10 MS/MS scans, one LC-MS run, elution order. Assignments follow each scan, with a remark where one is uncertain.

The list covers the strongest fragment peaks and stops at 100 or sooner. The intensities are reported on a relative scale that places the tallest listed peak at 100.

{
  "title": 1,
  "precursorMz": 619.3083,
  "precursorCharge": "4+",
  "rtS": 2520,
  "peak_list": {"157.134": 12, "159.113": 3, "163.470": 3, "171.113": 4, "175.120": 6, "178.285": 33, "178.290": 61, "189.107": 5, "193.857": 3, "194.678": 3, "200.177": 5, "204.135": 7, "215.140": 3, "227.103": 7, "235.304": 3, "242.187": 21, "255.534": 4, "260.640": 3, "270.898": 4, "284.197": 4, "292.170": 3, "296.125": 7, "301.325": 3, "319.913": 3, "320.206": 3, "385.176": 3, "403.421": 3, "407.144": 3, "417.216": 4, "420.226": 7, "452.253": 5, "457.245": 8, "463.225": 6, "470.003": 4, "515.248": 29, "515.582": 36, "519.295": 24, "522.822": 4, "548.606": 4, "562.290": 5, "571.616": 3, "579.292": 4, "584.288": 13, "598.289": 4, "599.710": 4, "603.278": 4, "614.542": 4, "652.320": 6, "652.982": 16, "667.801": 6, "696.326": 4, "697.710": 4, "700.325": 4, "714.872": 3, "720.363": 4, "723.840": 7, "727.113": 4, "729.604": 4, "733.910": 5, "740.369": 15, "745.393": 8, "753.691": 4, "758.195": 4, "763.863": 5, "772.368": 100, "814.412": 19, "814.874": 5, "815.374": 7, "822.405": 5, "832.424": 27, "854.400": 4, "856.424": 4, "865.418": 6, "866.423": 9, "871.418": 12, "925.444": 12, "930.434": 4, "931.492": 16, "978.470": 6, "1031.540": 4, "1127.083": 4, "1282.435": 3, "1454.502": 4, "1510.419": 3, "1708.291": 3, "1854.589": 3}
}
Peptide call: KAGYVPESVPLEHHMFGMM[Oxidation]LGK
Chance of being right: 45%
Alternative assignments: KAGYVPESVPLEHHMFGM[Oxidation]MLGK (40%)
Precursor neutral mass: 2473.204 Da
Matched peaks for the leading candidate:
mz,ion
159.113,y3(2+)
204.135,y2
417.216,internal GYVP
420.226,b4
457.245,b9-18(2+)
515.248,y13(3+)
515.582,y13(3+)+i
519.295,b5
652.320,y6
723.840,y12(2+)
740.369,y13-64(2+)
745.393,b7
772.368,y13(2+)
814.412,b8-18
832.424,b8
865.418,y15(2+)
930.434,y8
931.492,b9
978.470,y17(2+)

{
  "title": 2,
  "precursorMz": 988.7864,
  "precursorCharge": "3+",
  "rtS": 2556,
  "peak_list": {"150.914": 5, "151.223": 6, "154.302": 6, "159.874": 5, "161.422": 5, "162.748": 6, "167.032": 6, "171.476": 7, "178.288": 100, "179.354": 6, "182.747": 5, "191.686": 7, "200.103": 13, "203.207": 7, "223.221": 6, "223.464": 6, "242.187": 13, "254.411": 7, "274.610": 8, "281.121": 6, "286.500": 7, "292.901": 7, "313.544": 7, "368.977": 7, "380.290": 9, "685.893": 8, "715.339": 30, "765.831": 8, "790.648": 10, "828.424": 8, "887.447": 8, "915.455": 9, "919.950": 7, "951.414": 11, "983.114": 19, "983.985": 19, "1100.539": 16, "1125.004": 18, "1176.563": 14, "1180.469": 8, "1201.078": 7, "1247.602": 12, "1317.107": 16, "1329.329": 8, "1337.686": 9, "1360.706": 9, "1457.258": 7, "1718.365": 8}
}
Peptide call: GAAM[Oxidation]GC[Carbamidomethyl]SNPHPHGQIWANSFLPNEAER
Chance of being right: 90%
Formula: C126H186N40O40S2; Calculated mass: 2963.3191 Da; Cleavages seen: 7 of 26; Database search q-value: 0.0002; Precursor neutral mass: 2963.337 Da
Matched peaks:
mz,ion
200.103,b3
715.339,y6
828.424,y7
983.114,precursor-17(3+)
1100.539,y19(2+)
1176.563,y10
1201.078,y21(2+)
1247.602,y11

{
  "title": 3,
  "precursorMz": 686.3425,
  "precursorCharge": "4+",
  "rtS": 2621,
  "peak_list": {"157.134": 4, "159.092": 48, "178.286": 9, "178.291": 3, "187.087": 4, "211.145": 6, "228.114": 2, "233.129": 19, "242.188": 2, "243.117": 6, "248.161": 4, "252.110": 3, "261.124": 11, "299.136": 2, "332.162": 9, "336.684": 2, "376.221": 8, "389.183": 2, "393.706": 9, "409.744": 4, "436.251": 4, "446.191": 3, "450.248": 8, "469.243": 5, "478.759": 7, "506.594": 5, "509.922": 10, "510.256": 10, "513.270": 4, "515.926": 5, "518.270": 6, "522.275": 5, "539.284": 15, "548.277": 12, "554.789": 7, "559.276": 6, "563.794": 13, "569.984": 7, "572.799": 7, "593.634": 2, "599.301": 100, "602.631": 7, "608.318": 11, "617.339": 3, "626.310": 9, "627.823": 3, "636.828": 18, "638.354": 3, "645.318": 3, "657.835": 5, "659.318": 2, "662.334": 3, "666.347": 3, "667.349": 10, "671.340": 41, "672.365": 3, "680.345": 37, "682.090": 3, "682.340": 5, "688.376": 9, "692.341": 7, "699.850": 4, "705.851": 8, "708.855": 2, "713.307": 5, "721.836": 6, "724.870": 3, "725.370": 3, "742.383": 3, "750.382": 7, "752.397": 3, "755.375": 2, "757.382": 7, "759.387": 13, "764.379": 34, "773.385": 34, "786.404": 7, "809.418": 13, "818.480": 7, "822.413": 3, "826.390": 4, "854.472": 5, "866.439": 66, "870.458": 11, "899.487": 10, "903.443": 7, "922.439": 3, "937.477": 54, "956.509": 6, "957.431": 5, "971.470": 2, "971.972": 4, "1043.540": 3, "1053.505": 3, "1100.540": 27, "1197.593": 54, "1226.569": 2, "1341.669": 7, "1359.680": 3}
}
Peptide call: NHGHIINIGSTAGSWPYAGGNVYGATK
Chance of being right: 99%
Formula: C122H180N36O37; Calculated mass: 2741.3310 Da; Cleavages seen: 23 of 26; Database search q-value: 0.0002; Precursor neutral mass: 2741.341 Da
Matched peaks:
mz,ion
159.092,imm(W)
233.129,internal PY-28
248.161,y2
252.110,b2
261.124,internal PY
332.162,internal PYA
336.684,b6(2+)
376.221,y4
389.183,internal PYAG
393.706,b7(2+)
446.191,b4
450.248,b8(2+)
469.243,y10(2+)
478.759,b9(2+)
513.270,b10-18(2+)
515.926,b15(3+)
522.275,b10(2+)
539.284,y5
548.277,b16(3+)
559.276,b5
563.794,b11-18(2+)
572.799,b11(2+)
599.301,y12(2+)
602.631,b17(3+)
608.318,b12(2+)
626.310,b18(3+)
627.823,b13-18(2+)
636.828,b13(2+)
638.354,y6
645.318,b19(3+)
657.835,y26(4+)
671.340,b14-18(2+)
672.365,b6
680.345,b14(2+)
682.090,precursor-17(4+)
682.340,precursor-17(4+)+i
692.341,y13(2+)
752.397,y7
773.385,b15(2+)
786.404,b7
809.418,y8
866.439,y9
899.487,b8
903.443,b17(2+)
922.439,y19(2+)
937.477,y10
956.509,b9
1043.540,b10
1100.540,y11
1197.593,y12
1341.669,b14-18
1359.680,b14

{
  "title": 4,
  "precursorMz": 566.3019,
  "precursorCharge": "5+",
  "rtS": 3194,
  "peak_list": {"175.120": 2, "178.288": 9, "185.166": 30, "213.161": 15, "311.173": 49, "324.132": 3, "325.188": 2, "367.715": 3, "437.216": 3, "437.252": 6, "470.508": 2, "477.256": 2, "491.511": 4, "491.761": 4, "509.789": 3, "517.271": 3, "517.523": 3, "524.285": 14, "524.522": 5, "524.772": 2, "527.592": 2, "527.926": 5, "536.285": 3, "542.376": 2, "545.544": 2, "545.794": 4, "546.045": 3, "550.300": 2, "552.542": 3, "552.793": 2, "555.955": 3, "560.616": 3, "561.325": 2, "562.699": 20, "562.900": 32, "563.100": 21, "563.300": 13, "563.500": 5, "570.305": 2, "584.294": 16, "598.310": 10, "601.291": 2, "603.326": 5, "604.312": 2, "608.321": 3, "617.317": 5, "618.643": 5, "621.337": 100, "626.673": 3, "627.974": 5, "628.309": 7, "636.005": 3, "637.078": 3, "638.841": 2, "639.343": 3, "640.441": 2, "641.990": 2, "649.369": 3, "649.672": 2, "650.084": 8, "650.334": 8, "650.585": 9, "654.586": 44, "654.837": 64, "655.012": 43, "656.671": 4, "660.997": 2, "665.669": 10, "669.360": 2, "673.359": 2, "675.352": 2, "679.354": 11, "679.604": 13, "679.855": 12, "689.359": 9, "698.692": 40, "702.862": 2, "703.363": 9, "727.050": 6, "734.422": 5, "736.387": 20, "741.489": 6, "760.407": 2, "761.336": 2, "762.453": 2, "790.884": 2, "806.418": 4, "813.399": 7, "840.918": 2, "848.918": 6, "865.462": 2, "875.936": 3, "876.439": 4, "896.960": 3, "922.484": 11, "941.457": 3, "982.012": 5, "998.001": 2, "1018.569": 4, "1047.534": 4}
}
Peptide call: LVADHLIAANLAGHDSHGIGMIPSYVR
Chance of being right: 99%
Formula: C125H199N37O36S; Calculated mass: 2826.4599 Da; Cleavages seen: 17 of 26; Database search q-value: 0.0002; Precursor neutral mass: 2826.473 Da
Matched peaks:
mz,ion
175.120,y1
185.166,a2
213.161,b2
311.173,y5(2+)
324.132,internal ADH
325.188,b6(2+)
367.715,y6(2+)
437.216,internal ADHL
437.252,y3
509.789,b10(2+)
524.285,y4
536.285,b5
562.699,precursor-18(5+)
562.900,precursor-17(5+)
563.100,precursor-17(5+)+i
563.300,precursor-17(5+)+2i
563.500,precursor-17(5+)+3i
598.310,b18(3+)
603.326,y5-18
604.312,y5-17
621.337,y5
636.005,b19(3+)
641.990,y18(3+)
649.369,b6
650.334,y12-17(2+)
655.012,b20(3+)
665.669,y19(3+)
698.692,b21(3+)
727.050,y21(3+)
734.422,y6
736.387,b22(3+)
762.453,b7
813.399,y15(2+)
848.918,y16(2+)
865.462,y7
896.960,b18(2+)
922.484,y8
982.012,b20(2+)
998.001,y19(2+)
1018.569,b10
1047.534,b21(2+)

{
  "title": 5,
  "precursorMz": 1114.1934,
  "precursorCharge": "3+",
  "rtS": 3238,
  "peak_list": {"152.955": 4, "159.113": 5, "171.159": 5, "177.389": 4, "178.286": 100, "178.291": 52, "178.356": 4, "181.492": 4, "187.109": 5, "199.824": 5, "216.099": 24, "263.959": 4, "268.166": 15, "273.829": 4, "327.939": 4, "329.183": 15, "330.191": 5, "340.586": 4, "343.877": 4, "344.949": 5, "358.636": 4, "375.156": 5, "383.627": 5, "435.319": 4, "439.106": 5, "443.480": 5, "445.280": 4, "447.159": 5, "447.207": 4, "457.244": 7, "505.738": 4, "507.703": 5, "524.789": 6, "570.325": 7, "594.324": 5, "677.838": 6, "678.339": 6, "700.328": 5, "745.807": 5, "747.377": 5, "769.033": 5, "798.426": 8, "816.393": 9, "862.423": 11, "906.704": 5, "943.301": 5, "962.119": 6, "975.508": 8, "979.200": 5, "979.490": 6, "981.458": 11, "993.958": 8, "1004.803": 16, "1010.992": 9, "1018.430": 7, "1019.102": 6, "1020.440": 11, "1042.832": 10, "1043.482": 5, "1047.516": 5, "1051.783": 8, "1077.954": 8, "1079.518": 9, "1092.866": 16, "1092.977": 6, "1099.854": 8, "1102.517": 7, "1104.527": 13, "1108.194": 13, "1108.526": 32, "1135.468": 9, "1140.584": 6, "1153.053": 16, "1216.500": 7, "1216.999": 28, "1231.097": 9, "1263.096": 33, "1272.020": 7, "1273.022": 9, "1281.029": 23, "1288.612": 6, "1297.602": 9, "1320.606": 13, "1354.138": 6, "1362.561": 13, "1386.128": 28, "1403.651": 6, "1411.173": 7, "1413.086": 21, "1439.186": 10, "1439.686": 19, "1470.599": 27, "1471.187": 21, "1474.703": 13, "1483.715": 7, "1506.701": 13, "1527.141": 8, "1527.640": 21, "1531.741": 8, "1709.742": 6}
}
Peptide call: TNLAGLMDGYFHHEASIEGGQHLNVNVM[Oxidation]NR
Chance of being right: 90%
Formula: C142H218N44O46S2; Calculated mass: 3339.5513 Da; Cleavages seen: 14 of 29; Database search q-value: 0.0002; Precursor neutral mass: 3339.558 Da
Matched peaks:
mz,ion
216.099,b2
329.183,b3
457.244,b5
570.325,b6
677.838,y12(2+)
678.339,y12(2+)+i
798.426,y7-64
816.393,b8
862.423,y7
975.508,y8
993.958,b18(2+)
1004.803,y27(3+)
1010.992,y18(2+)
1047.516,y19-64(2+)
1079.518,y19(2+)
1092.866,precursor-64(3+)
1108.194,precursor-18(3+)
1108.526,precursor-17(3+)
1153.053,y20(2+)
1231.097,y22-64(2+)
1263.096,y22(2+)
1320.606,b12
1354.138,y24-64(2+)
1386.128,y24(2+)
1403.651,b26(2+)
1439.186,y26-64(2+)
1439.686,y26-64(2+)+i
1471.187,y26(2+)
1474.703,y27-64(2+)
1483.715,y13
1506.701,y27(2+)

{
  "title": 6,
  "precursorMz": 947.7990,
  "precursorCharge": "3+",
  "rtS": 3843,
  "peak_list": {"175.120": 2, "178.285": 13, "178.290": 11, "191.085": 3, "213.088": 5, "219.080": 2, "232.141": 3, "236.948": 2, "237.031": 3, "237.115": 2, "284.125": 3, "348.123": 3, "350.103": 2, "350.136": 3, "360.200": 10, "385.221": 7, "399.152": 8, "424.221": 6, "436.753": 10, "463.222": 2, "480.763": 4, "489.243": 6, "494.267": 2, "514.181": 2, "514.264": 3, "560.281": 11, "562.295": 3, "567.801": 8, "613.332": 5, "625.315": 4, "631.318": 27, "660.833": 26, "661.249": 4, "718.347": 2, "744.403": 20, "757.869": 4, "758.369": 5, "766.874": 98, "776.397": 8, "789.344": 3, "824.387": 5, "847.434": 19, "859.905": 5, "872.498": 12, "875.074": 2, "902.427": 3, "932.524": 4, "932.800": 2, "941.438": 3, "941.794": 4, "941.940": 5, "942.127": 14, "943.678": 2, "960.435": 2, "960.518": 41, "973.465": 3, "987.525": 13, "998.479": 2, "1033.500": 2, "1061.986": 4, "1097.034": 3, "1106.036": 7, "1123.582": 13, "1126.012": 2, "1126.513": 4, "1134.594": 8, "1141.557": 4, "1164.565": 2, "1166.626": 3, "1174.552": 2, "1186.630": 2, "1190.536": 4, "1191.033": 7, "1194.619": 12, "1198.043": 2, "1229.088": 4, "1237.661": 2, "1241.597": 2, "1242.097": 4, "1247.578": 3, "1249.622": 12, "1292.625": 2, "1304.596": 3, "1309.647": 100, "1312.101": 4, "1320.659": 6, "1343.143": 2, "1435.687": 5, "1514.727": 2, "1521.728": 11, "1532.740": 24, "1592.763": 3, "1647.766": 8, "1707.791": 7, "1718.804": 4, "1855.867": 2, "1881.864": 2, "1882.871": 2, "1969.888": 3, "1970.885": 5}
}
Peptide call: RLDEVYALYADPDADFDKLAAEQGR
Chance of being right: 99%
Formula: C125H189N33O43; Calculated mass: 2840.3617 Da; Cleavages seen: 23 of 24; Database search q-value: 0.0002; Precursor neutral mass: 2840.375 Da
Matched peaks:
mz,ion
175.120,y1
213.088,internal DP
232.141,y2
284.125,internal ADP
350.136,internal YAD
360.200,y3
385.221,b3
399.152,internal ADPD
424.221,b7(2+)
436.753,y8(2+)
463.222,internal EVYA
480.763,b8(2+)
489.243,y4
494.267,y9(2+)
514.264,b4
560.281,y5
562.295,b9(2+)
567.801,y10(2+)
613.332,b5
625.315,y11(2+)
631.318,y6
660.833,y12(2+)
661.249,internal PDADFD
718.347,y13(2+)
744.403,y7
757.869,y14-18(2+)
758.369,y14-18(2+)+i
766.874,y14(2+)
776.397,b6
824.387,y15(2+)
847.434,b7
859.905,y16(2+)
872.498,y8
932.524,a8
941.438,y17(2+)
941.794,precursor-18(3+)
941.940,y17(2+)+i
942.127,precursor-17(3+)
960.518,b8
987.525,y9
1033.500,y19(2+)
1097.034,b19-18(2+)
1106.036,b19(2+)
1123.582,b9
1134.594,y10
1141.557,b20(2+)
1164.565,y21(2+)
1166.626,a10
1194.619,b10
1229.088,y22(2+)
1241.597,b22(2+)
1242.097,b22(2+)+i
1249.622,y11
1292.625,b11-17
1309.647,b11
1320.659,y12
1343.143,y24(2+)
1435.687,y13
1514.727,y14-18
1521.728,b13
1532.740,y14
1592.763,b14
1647.766,y15
1707.791,b15
1718.804,y16
1881.864,y17
1882.871,y17+i
1969.888,b17
1970.885,b17+i

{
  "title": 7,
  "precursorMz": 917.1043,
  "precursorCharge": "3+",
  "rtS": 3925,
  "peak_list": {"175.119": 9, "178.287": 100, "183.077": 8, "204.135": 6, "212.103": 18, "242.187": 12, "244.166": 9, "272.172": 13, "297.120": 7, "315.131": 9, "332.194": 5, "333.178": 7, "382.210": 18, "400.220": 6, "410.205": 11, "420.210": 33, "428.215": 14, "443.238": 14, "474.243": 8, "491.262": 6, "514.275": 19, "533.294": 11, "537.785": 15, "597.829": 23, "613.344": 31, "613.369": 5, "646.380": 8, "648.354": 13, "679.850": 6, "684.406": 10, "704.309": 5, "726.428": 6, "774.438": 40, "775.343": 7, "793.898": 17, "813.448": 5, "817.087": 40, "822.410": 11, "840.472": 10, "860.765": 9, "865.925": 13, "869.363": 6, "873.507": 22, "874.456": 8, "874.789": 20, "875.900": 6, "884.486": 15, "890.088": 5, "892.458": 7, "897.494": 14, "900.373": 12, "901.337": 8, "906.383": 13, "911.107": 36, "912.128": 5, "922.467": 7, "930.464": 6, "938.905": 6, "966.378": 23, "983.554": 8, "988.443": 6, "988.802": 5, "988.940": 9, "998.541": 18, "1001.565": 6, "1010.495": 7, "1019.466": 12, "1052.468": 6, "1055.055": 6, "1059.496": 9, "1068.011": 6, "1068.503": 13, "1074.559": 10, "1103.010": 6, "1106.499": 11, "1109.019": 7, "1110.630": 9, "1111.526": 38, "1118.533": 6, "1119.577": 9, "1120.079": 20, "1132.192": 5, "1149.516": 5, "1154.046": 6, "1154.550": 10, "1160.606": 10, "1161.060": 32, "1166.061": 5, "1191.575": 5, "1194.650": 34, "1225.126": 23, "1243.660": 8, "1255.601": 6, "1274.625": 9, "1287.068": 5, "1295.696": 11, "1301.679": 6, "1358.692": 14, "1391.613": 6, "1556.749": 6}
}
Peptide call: ATGM[Oxidation]NVNAMLSGPMGGDQQVGALISEGK
Chance of being right: 98%
Formula: C112H189N33O41S3; Calculated mass: 2748.2881 Da; Cleavages seen: 16 of 27; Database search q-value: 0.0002; Precursor neutral mass: 2748.291 Da
Matched peaks:
mz,ion
204.135,y2
212.103,b3-18
333.178,y3
420.210,y4
533.294,y5
646.380,y6
679.850,y14(2+)
704.309,b7
774.438,y8
775.343,b8
793.898,y16(2+)
822.410,y17(2+)
865.925,y18(2+)
873.507,y9
906.383,b9
911.107,precursor-18(3+)
922.467,y19(2+)
983.554,y10-18
1001.565,y10
1019.466,b10
1106.499,b11
1301.679,y13
1358.692,y14
1391.613,b14
Probably mixed in: EAGGIVSDFTGGHNYMLTGNIVAGNPR/3 at m/z 916.45, with y1 175.119, y2 272.172, b4 315.131, b5 428.215, y4 443.238, y5 514.275, y6 613.344, y7 726.428, y8 840.472, y9 897.494, y10 998.541

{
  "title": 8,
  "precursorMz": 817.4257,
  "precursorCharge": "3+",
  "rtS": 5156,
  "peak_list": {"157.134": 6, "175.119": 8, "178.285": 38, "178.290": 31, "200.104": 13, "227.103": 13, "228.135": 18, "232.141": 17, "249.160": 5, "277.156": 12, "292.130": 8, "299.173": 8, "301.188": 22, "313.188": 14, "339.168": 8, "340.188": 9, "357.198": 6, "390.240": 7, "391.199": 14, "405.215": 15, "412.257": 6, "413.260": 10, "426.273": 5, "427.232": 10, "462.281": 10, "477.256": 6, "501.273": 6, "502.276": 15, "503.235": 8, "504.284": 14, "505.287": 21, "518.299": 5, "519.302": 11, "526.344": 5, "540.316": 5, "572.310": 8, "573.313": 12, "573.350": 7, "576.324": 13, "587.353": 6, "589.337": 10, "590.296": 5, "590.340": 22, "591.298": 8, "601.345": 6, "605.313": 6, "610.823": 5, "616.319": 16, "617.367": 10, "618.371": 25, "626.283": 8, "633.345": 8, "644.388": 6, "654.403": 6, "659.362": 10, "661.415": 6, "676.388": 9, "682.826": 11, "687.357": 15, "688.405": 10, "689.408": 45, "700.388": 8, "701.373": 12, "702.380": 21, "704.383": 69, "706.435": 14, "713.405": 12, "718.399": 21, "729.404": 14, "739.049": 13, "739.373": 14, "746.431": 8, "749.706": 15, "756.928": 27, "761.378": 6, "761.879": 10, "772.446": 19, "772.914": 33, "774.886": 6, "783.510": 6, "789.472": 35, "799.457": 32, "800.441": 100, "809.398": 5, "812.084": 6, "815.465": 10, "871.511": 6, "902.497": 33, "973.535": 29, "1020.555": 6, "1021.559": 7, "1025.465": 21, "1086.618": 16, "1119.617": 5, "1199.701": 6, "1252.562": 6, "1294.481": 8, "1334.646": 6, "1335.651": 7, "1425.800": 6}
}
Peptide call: M[Oxidation]YKENITEPEILASLDELIGR
Chance of being right: 99%
Formula: C107H176N26O37S; Calculated mass: 2449.2410 Da; Cleavages seen: 10 of 20; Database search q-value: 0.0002; Precursor neutral mass: 2449.255 Da
Matched peaks:
mz,ion
175.119,y1
232.141,y2
340.188,internal PEI
587.353,y5
626.283,b10(2+)
682.826,b11(2+)
702.380,y6
713.405,y13(2+)
739.373,b12(2+)
774.886,b13(2+)
809.398,b14-18(2+)
815.465,y7
902.497,y8
973.535,y9
1025.465,b8
1086.618,y10
1199.701,y11
1425.800,y13

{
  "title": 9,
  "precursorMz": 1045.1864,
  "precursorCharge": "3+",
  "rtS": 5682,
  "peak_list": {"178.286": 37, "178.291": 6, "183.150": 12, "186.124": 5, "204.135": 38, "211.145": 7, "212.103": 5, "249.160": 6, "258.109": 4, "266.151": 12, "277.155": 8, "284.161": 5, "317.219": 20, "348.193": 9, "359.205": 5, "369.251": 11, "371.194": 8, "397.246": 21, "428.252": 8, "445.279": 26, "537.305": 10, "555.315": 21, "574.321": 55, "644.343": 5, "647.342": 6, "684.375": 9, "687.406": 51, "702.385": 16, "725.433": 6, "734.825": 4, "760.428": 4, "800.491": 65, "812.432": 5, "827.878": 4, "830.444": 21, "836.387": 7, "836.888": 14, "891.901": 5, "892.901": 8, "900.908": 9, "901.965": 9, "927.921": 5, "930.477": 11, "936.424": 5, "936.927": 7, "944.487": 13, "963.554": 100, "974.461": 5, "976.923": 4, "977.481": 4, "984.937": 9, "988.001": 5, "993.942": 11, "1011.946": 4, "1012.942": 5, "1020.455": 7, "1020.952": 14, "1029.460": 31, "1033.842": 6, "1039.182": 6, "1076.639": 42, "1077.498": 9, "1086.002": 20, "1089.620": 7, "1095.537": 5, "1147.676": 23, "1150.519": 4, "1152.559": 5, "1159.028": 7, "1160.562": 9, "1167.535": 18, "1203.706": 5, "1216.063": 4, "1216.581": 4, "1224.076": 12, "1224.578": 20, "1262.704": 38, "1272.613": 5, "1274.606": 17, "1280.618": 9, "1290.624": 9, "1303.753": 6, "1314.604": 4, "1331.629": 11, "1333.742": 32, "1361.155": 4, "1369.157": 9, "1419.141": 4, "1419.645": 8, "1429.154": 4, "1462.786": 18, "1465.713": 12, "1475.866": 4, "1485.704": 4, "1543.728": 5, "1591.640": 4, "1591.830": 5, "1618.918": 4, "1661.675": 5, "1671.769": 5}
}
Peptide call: VSPIGTFQNTDNGPNEEADALYLIEQLGK
Chance of being right: 99%
Formula: C137H213N35O49; Calculated mass: 3132.5251 Da; Cleavages seen: 22 of 28; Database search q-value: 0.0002; Precursor neutral mass: 3132.537 Da
Matched peaks:
mz,ion
183.150,internal PI-28
186.124,y2-18
204.135,y2
211.145,internal PI
212.103,internal PN
249.160,internal LY-28
258.109,internal EQ
266.151,b3-18
277.155,internal LY
284.161,b3
317.219,y3
348.193,internal ALY
369.251,a4
371.194,internal IEQ
397.246,b4
428.252,y4-17
445.279,y4
537.305,b6-18
555.315,b6
574.321,y5
644.343,internal PIGTFQ
684.375,b7-18
687.406,y6
702.385,b7
800.491,y7
812.432,b8-18
830.444,b8
901.965,y16(2+)
930.477,y17(2+)
944.487,b9
963.554,y8
1039.182,precursor-18(3+)
1076.639,y9
1095.537,y20(2+)
1147.676,y10
1152.559,y21(2+)
1160.562,b11
1216.581,y22(2+)
1262.704,y11
1274.606,b12
1314.604,b13-17
1331.629,b13
1333.742,y12
1369.157,y25(2+)
1462.786,y13
1465.713,y27-17(2+)
1591.830,y14
1671.769,b16

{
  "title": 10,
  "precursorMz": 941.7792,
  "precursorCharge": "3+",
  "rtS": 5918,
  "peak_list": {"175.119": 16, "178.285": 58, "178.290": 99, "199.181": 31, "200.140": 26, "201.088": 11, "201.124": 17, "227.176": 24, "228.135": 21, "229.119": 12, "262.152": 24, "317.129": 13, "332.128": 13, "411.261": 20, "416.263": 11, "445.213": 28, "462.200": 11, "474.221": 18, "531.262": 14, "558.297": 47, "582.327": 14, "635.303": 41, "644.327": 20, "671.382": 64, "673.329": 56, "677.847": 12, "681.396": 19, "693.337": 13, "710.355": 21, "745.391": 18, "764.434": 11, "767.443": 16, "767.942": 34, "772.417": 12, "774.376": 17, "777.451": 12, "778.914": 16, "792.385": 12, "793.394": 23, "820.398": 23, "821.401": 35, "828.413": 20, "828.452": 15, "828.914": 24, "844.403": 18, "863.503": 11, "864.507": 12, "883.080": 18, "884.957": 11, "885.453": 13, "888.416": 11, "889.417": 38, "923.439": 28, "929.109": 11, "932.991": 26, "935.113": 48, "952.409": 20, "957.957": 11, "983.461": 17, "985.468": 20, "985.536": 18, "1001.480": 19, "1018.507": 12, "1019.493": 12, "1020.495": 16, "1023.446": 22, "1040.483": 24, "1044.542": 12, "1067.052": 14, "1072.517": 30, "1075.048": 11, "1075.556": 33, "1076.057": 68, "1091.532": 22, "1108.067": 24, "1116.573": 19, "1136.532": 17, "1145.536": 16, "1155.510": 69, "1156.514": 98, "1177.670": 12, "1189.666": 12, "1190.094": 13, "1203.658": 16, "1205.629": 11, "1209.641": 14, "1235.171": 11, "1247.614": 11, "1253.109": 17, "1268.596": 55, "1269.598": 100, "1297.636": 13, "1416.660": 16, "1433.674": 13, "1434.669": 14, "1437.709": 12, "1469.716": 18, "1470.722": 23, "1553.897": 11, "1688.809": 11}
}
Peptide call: GFNNFIDPISPDELAGLAMESEVDSR
Chance of being right: 90%
Formula: C122H187N31O44S; Calculated mass: 2822.3069 Da; Cleavages seen: 8 of 25; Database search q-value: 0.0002; Precursor neutral mass: 2822.316 Da
Matched peaks:
mz,ion
175.119,y1
262.152,y2
693.337,b6
952.409,y8
1001.480,b9-17
1018.507,b9
1023.446,y9
1136.532,y10
1253.109,y23(2+)

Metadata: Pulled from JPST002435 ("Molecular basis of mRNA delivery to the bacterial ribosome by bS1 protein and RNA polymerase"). The sample was sourced from Escherichia coli. Recorded for this sample: fraction: peptide SEC fraction 7. For digestion, trypsin was used. Spectra from Orbitrap Fusion Lumos, fragmentation method HCD.